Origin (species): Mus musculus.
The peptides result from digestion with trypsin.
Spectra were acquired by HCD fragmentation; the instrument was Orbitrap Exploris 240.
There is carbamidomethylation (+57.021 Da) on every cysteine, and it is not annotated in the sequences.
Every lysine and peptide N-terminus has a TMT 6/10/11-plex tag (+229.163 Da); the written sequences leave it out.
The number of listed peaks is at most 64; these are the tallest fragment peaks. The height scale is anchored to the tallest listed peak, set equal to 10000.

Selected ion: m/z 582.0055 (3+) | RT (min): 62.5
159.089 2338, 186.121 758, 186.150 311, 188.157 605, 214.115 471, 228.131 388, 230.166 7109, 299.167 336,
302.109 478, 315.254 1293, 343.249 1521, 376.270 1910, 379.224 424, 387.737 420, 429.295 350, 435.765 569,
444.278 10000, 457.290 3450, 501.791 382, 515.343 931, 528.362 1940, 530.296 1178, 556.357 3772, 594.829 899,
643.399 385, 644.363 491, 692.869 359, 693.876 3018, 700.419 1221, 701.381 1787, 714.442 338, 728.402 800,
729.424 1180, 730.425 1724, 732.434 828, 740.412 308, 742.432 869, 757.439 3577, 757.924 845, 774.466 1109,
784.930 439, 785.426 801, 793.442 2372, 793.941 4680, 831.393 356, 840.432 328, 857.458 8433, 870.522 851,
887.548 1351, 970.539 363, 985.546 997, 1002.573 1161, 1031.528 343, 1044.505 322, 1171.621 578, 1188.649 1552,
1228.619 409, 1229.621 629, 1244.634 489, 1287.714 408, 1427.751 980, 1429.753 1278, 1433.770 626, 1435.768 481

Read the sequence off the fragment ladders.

Charge 3+ and m/z 582.0055 put the neutral mass of the precursor at 1742.995 Da.

y ladder from the C-terminus, baseline water + proton = 19.018:
y1 376.270: +357.252 = K(+229.16)
y? 774.466: +398.196 = an unassigned stretch
y? 887.548: +113.082 = L/I
y? 1002.573: +115.025 = D
y? 1188.649: +186.076 = W
y? 1287.714: +99.065 = V
Last y ion to whole peptide (MH+): 456.29 = a mass that would fit A + R, or L/I + N, or Q + V, after taking off the terminal +229.16

b series (read from the N-terminus; start 1.007, a proton):
b1 343.249: +342.242 = L/I with the terminal +229.16
b2 457.290: +114.041 = N
b3 556.357: +99.067 = V
b4 742.432: +186.075 = W
b5 857.458: +115.026 = D
b6 970.539: +113.081 = L/I

So far the sequence reads LNVWDL[398.196 Da]K, with masses in place of the unread parts. Mass does not tell L from I, so L stands for either.

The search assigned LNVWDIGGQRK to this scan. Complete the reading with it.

GGQR accounts for the 398.196 gap (calc. 398.203).
The peptide's calculated mass is 1743.020 Da.

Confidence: 0.99
Annotated peaks:
159.089: imm. W
186.121: internal-NV-CO
214.115: internal-NV
228.131: internal-IGG
230.166: intact tag
302.109: internal-WD
315.254: a1
343.249: b1
376.270: y1
379.224: y5-NH3++
387.737: y5++
429.295: a2
435.765: y6-NH3++
444.278: y6++
457.290: b2
501.791: y7++
515.343: y2-NH3
528.362: a3
556.357: b3
594.829: y8++
643.399: y3-NH3
644.363: y9++
692.869: y10-NH3++
700.419: y4-NH3
701.381: y10++
714.442: a4
742.432: b4
757.439: y5-NH3
774.466: y5
840.432: b5-NH3
857.458: b5
870.522: y6-NH3
887.548: y6
970.539: b6
985.546: y7-NH3
1002.573: y7
1171.621: y8-NH3
1188.649: y8
1287.714: y9